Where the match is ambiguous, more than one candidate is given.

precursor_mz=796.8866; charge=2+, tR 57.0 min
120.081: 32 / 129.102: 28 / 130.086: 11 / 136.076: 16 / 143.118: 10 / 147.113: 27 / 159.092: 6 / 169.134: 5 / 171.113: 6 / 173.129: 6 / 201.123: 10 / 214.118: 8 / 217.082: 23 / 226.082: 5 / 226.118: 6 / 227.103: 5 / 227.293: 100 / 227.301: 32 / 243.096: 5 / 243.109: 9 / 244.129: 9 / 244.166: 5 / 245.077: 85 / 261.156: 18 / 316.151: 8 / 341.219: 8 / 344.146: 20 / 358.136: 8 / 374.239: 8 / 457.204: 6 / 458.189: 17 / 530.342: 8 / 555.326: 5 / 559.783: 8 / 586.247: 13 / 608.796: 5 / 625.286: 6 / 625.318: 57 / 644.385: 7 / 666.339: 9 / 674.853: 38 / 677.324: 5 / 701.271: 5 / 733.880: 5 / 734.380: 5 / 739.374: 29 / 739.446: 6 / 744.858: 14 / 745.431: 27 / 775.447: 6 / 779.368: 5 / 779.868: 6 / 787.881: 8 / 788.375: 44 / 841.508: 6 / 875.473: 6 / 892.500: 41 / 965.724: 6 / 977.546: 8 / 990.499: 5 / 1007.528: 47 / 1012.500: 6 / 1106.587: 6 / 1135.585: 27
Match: DEVNQDFTNRINK, 99%
Modifications: none
Monoisotopic mass: 1591.7590 Da
Intensity explained: 68%
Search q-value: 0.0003
Protein match: Fibrinogen alpha chain (FGA, P02671)
Precursor neutral mass: 1591.759 Da
Order not shown by the fragments: none
Annotated peaks: imm F (120.081), y1-H2O (129.102), y1-NH3 (130.086), y1 (147.113), VN internal (214.118), a2 (217.082), NQ internal (243.109), y2-NH3 (244.129), b2 (245.077), y2 (261.156), a3 (316.151), b3 (344.146), NQD internal (358.136), y3 (374.239), VNQD internal (457.204), b4 (458.189), y4 (530.342), y9-NH3^2 (559.783), b5 (586.247), y10^2 (625.318), y5 (644.385), y11-NH3^2 (666.339), y11^2 (674.853), b6 (701.271), y12^2 (739.374), y6 (745.431), p-H2O^2 (787.881), p-NH3^2 (788.375), y7-NH3 (875.473), y7 (892.500), y8-NH3 (990.499), y8 (1007.528), y9 (1135.585)

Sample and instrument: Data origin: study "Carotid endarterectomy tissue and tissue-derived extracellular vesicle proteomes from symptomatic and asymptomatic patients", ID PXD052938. The material is from Homo sapiens. Proteins were subjected to digestion with trypsin. Tandem mass spectra were obtained on Orbitrap Exploris 480 by means of HCD fragmentation.